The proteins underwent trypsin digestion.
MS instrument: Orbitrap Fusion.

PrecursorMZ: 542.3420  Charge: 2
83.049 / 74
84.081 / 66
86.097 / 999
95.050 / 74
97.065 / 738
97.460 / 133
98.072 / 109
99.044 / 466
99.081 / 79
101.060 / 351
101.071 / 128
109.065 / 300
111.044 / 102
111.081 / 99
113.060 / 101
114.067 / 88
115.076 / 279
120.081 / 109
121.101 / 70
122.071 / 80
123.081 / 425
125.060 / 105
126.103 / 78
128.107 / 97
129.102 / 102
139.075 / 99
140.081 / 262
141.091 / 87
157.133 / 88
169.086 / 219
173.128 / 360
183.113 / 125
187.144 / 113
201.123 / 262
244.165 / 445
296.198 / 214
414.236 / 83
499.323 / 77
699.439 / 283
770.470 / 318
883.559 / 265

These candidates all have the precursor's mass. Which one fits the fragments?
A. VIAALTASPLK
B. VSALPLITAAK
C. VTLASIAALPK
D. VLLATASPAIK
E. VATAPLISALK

Candidate C, VTLASIAALPK.

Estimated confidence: near certain, 99%
Peak assignments: 244.165 is y2 | 499.323 is y5 | 699.439 is y7 | 770.470 is y8 | 883.559 is y9 | 201.123 is b2 | 129.102 is y1-H2O | 183.113 is b2-H2O | 296.198 is b3-H2O | 173.128 is a2 | 84.081 is Imm-K-NH3 | 86.097 is Imm-L/I